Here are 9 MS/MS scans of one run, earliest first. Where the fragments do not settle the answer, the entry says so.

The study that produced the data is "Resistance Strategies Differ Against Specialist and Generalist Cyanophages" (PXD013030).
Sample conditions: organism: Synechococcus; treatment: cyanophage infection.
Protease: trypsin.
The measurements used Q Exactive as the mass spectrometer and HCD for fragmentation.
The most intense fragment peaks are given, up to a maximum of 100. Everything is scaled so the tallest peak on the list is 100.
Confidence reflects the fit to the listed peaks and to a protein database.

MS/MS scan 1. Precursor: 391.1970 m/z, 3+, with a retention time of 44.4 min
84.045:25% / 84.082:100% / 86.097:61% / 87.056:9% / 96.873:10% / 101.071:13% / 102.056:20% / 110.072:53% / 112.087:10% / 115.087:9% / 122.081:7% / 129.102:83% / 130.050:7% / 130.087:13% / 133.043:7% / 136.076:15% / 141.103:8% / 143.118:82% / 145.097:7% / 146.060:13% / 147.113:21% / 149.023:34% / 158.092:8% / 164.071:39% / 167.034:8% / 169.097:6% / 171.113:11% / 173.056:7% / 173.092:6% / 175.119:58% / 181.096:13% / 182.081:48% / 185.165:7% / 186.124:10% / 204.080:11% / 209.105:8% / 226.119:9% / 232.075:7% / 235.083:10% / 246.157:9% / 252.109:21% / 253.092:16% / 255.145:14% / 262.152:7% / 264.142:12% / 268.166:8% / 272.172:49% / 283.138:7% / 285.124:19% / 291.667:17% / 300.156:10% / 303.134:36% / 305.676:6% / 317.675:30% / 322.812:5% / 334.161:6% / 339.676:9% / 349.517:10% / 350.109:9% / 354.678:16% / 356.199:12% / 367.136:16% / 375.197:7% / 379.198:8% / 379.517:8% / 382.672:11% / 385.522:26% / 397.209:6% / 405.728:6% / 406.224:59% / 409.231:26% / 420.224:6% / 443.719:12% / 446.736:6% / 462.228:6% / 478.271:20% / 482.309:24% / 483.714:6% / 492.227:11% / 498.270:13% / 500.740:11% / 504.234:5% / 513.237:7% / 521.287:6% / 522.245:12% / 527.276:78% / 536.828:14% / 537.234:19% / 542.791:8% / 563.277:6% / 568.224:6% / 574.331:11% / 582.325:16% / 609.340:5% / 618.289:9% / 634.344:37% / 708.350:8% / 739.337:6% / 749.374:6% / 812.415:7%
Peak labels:
175.119: y(1)
272.172: y(2)
409.231: y(3)
634.344: y(5)
317.675: y(5)++
749.374: y(6)
443.719: y(7)++
500.740: y(8)++
334.161: y(8)+++
171.113: b(2)
158.092: y(1)-NH3
255.145: y(2)-NH3
492.227: y(8)-NH3++
143.118: a(2)
367.136: int NHD
84.045: immonium Q-NH3
86.097: immonium L/I
87.056: immonium N
101.071: immonium Q
110.072: immonium H
112.087: immonium R-NH3
Best candidate: GINHDPQHPR via the M+1 peak
P(correct): 0.99
Calculated mass: 1169.5690 Da | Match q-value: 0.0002 | Order not shown by the fragments: G1-I2, P6-Q7

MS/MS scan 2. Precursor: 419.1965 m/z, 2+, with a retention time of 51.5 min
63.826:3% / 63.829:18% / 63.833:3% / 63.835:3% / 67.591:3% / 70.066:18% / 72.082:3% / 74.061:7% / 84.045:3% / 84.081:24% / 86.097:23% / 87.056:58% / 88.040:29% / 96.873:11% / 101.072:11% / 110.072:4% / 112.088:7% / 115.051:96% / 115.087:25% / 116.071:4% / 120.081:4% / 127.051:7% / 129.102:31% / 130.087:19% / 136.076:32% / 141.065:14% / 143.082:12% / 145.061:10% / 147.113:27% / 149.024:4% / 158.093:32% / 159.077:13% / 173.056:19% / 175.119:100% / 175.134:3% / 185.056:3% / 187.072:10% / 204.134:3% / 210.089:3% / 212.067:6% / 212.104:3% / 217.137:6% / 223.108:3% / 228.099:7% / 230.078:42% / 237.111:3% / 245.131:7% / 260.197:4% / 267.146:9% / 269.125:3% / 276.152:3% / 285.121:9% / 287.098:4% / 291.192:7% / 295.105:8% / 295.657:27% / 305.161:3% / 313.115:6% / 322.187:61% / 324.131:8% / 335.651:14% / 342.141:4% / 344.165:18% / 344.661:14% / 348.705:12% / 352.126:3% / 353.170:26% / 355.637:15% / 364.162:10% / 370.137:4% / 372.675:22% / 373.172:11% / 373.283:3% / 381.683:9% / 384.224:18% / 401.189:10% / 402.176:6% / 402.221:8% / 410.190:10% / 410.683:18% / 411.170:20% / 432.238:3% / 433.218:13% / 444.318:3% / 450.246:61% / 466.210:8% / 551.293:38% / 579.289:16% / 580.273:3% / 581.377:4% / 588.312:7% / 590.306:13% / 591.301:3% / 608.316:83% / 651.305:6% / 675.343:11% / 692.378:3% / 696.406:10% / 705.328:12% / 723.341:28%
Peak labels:
175.119: y(1)
322.187: y(2)
450.246: y(3)
551.293: y(4)
276.152: y(4)++
608.316: y(5)
723.341: y(6)
115.051: b(2)
230.078: b(3)
287.098: b(4)
158.093: y(1)-NH3
305.161: y(2)-NH3
432.238: y(3)-H2O
433.218: y(3)-NH3
267.146: y(4)-H2O++
590.306: y(5)-H2O
295.657: y(5)-H2O++
705.328: y(6)-H2O
353.170: y(6)-H2O++
381.683: y(7)-H2O++
212.067: b(3)-H2O
370.137: b(5)-H2O
87.056: a(2)
410.190: p-H2O++
410.683: p-NH3++
141.065: int GT-H2O
145.061: int GN[+0.9840]-CO
159.077: int GT
173.056: int GN[+0.9840]
74.061: immonium T
84.045: immonium Q-NH3
101.072: immonium Q
112.088: immonium R-NH3
120.081: immonium F
Best candidate: GGN[+0.9840]GTQFR
P(correct): 0.99
Calculated mass: 836.3777 Da | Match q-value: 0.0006 | Order not shown by the fragments: none

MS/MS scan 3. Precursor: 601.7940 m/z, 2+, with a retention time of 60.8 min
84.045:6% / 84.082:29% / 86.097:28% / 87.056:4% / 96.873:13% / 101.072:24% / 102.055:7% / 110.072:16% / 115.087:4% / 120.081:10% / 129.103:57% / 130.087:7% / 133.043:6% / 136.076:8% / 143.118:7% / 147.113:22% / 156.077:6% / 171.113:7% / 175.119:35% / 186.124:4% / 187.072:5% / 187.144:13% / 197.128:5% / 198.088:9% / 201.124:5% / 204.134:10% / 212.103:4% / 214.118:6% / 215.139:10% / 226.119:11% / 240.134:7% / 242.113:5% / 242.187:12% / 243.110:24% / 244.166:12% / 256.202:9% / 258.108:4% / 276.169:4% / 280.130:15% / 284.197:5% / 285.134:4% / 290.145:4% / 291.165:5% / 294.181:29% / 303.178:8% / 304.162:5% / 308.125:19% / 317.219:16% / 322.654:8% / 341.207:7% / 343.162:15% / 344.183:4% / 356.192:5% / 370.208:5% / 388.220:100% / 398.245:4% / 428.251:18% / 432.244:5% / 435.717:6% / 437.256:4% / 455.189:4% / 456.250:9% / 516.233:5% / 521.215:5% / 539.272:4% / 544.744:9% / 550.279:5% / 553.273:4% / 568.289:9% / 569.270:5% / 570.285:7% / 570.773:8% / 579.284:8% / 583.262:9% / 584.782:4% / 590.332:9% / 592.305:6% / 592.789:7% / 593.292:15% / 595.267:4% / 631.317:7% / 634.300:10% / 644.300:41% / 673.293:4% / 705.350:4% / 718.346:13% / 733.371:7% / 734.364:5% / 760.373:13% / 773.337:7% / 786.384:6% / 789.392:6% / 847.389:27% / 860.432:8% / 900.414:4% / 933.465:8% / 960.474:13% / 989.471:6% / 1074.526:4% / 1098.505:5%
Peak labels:
175.119: y(1)
290.145: y(2)
521.215: y(4)
634.300: y(5)
733.371: y(6)
435.717: y(7)++
171.113: b(2)
143.118: a(2)
86.097: immonium L/I
110.072: immonium H
133.043: immonium C(cam)
Best candidate: IGC[+57.0215]HVIAC[+57.0215]DR via the M+2 peak
P(correct): 0.85
Close rivals: other (0.15)
Calculated mass: 1199.5539 Da | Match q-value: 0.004 | Order not shown by the fragments: I1-G2, A7-C8

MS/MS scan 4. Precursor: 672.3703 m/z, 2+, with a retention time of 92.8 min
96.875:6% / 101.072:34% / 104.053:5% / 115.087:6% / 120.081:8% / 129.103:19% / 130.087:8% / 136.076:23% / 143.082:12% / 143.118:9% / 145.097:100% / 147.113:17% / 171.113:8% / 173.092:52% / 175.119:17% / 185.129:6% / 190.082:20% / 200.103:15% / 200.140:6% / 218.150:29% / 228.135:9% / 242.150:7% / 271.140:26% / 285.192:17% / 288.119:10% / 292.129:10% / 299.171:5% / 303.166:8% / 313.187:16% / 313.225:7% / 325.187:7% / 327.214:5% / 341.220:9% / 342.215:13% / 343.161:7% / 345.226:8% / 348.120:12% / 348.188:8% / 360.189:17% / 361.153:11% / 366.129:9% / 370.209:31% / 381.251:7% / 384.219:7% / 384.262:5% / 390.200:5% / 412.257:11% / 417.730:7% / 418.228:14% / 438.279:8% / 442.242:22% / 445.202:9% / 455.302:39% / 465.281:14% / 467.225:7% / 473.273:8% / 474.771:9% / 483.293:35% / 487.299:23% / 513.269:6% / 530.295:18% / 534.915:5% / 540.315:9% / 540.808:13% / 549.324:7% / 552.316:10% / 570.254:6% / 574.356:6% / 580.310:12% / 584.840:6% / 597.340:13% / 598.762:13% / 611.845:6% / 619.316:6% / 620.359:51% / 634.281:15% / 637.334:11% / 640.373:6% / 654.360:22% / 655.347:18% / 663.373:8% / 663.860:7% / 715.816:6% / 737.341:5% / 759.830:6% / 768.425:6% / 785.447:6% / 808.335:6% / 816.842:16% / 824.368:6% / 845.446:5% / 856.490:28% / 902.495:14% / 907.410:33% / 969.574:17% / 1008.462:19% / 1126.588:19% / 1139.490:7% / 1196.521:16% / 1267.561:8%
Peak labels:
147.113: y(1)
218.150: y(2)
390.200: y(4)
902.495: y(10)
171.113: b(2)
327.214: b(3)
442.242: b(4)
1126.588: b(12)
129.103: y(1)-H2O
130.087: y(1)-NH3
200.140: y(2)-H2O
143.118: a(2)
663.860: p-NH3++
Best candidate: AVRN[+0.9840]ATGLGLGDAK
P(correct): 0.85
Close rivals: other (0.15)
Calculated mass: 1342.7205 Da | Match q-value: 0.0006 | Order not shown by the fragments: A1-V2, A5-L10, G11-D12

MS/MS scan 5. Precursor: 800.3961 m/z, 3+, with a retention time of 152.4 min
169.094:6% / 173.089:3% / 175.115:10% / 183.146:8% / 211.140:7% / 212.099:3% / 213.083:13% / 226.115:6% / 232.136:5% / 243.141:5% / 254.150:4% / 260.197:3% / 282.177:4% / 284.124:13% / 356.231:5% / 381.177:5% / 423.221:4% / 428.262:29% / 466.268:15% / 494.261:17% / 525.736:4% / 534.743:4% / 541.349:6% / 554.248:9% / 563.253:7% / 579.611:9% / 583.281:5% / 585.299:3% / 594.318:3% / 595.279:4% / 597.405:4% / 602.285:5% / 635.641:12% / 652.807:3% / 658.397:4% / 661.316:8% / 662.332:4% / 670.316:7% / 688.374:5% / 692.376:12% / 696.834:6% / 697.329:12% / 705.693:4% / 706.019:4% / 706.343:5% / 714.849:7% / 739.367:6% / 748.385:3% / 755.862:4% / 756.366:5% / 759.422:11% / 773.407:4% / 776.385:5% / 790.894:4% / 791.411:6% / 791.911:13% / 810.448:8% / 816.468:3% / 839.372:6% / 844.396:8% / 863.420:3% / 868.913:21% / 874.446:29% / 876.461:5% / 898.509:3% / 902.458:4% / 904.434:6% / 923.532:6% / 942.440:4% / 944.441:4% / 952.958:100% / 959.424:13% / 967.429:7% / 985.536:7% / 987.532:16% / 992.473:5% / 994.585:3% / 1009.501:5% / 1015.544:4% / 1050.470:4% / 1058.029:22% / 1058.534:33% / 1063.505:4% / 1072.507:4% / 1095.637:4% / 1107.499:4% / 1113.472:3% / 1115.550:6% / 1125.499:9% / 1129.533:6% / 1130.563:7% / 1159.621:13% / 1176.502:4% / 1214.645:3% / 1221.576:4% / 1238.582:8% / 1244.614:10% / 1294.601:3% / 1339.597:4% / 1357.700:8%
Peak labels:
175.115: y(1)
595.279: y(4)
755.862: y(12)++
868.913: y(14)++
904.434: y(15)++
952.958: y(16)++
1009.501: y(17)++
1058.029: y(18)++
1115.550: y(19)++
776.385: y(20)+++
169.094: b(2)
284.124: b(3)
381.177: b(4)
494.261: b(5)
902.458: b(17)++
944.441: y(16)-NH3++
466.268: a(5)
756.366: y(12)++ 13C
1058.534: y(18)++ 13C
Best candidate: APDPLPAPEGFC[+57.0215]GQLRPYQER via the M+1 peak
P(correct): 0.90
Calculated mass: 2397.1536 Da | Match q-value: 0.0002 | Order not shown by the fragments: P8-E9, G10-P17, Y18-E20

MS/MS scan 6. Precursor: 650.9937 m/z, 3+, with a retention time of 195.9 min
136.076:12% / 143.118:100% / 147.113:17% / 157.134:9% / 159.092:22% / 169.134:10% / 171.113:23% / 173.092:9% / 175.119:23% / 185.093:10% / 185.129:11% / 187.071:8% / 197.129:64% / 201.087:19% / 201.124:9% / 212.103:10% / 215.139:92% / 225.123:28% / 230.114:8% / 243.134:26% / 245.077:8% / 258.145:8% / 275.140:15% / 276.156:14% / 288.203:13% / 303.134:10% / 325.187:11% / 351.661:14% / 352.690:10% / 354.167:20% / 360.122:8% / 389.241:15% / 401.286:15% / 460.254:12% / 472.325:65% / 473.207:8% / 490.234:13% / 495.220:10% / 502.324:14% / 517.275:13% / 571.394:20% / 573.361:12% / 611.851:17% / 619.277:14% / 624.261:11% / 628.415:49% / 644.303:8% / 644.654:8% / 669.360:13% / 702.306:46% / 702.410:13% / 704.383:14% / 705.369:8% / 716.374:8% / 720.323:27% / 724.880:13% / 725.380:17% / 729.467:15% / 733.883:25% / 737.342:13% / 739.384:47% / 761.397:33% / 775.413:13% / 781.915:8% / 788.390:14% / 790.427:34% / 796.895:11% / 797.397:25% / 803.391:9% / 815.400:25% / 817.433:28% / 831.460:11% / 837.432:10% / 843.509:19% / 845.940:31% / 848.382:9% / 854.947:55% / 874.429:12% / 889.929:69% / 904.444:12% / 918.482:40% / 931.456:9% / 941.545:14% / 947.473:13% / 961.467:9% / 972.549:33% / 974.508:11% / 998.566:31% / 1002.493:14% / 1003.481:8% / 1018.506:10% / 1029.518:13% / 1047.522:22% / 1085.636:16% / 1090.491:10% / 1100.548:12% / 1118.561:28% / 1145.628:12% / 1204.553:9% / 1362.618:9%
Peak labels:
147.113: y(1)
276.156: y(2)
389.241: y(3)
502.324: y(4)
573.361: y(5)
702.410: y(6)
817.433: y(7)
918.482: y(8)
1047.522: y(9)
1118.561: y(10)
230.114: b(2)
490.234: b(4)
619.277: b(5)
720.323: b(6)
904.444: b(8)
258.145: y(2)-H2O
1029.518: y(9)-H2O
1100.548: y(10)-H2O
212.103: b(2)-H2O
325.187: b(3)-H2O
815.400: b(7)-H2O
Best candidate: [+57.0215]-ATLM[+15.9949]ETIAETDEALIEK
P(correct): 0.65
Close rivals: other (0.35)

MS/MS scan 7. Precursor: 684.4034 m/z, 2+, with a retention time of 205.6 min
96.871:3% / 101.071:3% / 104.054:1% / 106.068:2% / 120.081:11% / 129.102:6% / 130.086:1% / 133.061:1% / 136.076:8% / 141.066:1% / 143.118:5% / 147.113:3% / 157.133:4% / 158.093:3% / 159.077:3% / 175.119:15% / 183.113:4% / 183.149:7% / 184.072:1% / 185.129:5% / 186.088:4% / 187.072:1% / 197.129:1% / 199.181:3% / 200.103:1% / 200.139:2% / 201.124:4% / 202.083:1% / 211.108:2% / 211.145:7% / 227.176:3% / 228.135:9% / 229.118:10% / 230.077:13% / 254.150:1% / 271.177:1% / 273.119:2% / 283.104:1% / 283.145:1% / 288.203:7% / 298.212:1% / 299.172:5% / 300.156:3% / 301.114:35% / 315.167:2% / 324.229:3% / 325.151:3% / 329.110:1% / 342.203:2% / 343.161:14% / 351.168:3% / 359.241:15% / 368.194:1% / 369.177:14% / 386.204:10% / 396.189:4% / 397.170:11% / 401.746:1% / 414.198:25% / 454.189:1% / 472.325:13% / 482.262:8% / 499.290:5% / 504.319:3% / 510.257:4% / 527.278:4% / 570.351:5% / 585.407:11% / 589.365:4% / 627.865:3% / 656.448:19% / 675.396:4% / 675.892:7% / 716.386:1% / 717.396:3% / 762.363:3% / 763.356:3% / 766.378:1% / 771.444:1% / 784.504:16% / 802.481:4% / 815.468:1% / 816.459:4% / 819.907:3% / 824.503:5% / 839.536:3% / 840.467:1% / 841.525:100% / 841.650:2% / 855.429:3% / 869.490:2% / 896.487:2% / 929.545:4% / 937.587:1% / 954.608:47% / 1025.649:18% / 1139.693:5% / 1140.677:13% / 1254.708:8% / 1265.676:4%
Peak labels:
175.119: y(1)
288.203: y(2)
359.241: y(3)
472.325: y(4)
585.407: y(5)
656.448: y(6)
784.504: y(7)
841.525: y(8)
954.608: y(9)
1025.649: y(10)
1139.693: y(11)
570.351: y(11)++
1254.708: y(12)
627.865: y(12)++
229.118: b(2)
343.161: b(3)
414.198: b(4)
527.278: b(5)
896.487: b(9)
158.093: y(1)-NH3
271.177: y(2)-NH3
824.503: y(8)-NH3
937.587: y(9)-NH3
211.108: b(2)-H2O
325.151: b(3)-H2O
396.189: b(4)-H2O
397.170: b(4)-NH3
510.257: b(5)-NH3
766.378: b(8)-NH3
201.124: a(2)
315.167: a(3)
386.204: a(4)
499.290: a(5)
675.396: p-H2O++
675.892: p-NH3++
157.133: int AL-CO
185.129: int AL
186.088: int NA
199.181: int LL-CO
200.103: int QA
202.083: int N[+0.9840]N-CO
227.176: int LL
230.077: int N[+0.9840]N
298.212: int ALL
299.172: int NAL
301.114: int N[+0.9840]NA
101.071: immonium Q
Best candidate: IN[+0.9840]NALGQALLALR
P(correct): 0.80
Close rivals: INN[+0.9840]ALGQALLALR (0.20)
The doubt is over which residue is modified.

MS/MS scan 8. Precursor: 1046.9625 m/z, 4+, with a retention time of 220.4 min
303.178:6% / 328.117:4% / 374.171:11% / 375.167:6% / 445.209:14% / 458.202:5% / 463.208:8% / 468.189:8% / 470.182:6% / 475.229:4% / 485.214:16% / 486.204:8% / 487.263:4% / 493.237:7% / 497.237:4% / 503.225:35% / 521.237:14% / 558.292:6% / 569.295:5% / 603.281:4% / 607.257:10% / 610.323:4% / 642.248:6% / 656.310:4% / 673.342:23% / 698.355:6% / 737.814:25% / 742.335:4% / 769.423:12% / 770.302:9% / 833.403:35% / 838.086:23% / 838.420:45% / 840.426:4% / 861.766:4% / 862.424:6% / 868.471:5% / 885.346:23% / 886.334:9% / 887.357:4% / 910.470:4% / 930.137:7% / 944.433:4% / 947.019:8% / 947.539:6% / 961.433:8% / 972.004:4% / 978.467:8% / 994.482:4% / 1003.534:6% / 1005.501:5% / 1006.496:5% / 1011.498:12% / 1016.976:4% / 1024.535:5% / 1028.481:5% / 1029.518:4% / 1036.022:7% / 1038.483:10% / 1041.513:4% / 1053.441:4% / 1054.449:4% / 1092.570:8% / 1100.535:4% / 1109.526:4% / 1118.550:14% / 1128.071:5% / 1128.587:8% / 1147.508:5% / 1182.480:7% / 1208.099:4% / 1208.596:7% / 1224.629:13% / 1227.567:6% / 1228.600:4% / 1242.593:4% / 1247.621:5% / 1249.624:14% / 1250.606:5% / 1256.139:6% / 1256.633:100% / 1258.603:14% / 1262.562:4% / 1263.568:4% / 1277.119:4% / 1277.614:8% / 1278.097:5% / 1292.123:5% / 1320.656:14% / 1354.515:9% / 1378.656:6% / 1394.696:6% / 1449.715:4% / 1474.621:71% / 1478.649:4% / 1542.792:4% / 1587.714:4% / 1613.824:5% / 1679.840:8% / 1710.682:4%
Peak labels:
303.178: y(3)
463.208: y(4)
673.342: y(6)
961.433: y(8)
1147.508: y(9)
1474.621: y(12)
737.814: y(12)++
1587.714: y(13)
607.257: b(5)
885.346: b(7)
1053.441: b(9)
1182.480: b(10)
1354.515: b(12)
1710.682: b(16)
656.310: y(6)-NH3
328.117: int DPD
374.171: int PFE
445.209: int PFEA
558.292: int PFEAI
569.295: int PDSGIV
642.248: int PDDWQ
1054.449: b(9) 13C
Best candidate: VC[+57.0215]SM[+15.9949]IYDPAEGDPDSGIVAGTPFEAIPDDWQC[+57.0215]PIC[+57.0215]GAR via the M+2 peak
P(correct): 0.90
Calculated mass: 4181.8115 Da | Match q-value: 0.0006 | Order not shown by the fragments: V1-I5, Y6-D7, P8-A9, G11-D12, P13-G16, I17-A25, P27-D29, Q31-C32, P33-I34, G36-R38

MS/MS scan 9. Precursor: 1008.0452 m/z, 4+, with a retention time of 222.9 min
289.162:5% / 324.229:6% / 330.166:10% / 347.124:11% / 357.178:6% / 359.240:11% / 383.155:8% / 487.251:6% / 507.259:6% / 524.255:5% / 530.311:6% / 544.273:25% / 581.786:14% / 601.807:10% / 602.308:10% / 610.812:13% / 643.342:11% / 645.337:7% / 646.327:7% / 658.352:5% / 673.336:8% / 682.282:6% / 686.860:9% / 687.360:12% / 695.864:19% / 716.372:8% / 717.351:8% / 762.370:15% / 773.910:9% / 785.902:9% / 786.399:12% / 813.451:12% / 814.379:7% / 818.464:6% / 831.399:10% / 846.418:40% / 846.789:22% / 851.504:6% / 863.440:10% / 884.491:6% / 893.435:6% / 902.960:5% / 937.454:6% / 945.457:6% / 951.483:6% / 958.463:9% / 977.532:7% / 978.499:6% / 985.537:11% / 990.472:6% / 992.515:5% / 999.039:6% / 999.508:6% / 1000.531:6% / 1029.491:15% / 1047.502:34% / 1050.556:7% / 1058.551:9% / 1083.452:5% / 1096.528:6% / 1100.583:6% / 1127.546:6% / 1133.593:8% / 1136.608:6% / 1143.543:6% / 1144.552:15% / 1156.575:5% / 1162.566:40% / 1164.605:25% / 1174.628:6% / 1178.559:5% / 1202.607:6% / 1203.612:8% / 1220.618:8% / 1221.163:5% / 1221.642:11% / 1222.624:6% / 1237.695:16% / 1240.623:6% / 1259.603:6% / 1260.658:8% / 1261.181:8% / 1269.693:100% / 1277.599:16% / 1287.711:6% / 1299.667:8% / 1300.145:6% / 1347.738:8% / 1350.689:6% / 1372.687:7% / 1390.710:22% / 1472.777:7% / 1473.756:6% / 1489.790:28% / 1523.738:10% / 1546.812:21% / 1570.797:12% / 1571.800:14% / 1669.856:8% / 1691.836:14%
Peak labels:
487.251: y(5)
544.273: y(6)
643.342: y(7)
813.451: y(9)
884.491: y(10)
985.537: y(11)
1000.531: y(20)++
1100.583: y(22)++
1164.605: y(24)++
1221.163: y(25)++
1269.693: y(26)++
846.789: y(26)+++
1347.738: y(28)++
1133.593: b(10)
1220.618: b(11)
610.812: b(11)++
1390.710: b(13)
695.864: b(13)++
1489.790: b(14)
1669.856: y(17)-H2O
1260.658: y(26)-H2O++
1202.607: b(11)-H2O
1203.612: b(11)-NH3
601.807: b(11)-H2O++
602.308: b(11)-NH3++
658.352: b(12)-H2O++
1372.687: b(13)-H2O
686.860: b(13)-H2O++
687.360: b(13)-NH3++
1472.777: b(14)-NH3
1261.181: b(25)-H2O++
330.166: int EVT
Best candidate: VLN[+0.9840]GLKETYNSLGVPIGATVQAIQAM[+15.9949]KEVTAGLVGPDAGK via the M+2 peak
P(correct): 0.70
Close rivals: VLNGLKETYN[+0.9840]SLGVPIGATVQAIQAM[+15.9949]KEVTAGLVGPDAGK via the M+2 peak (0.15)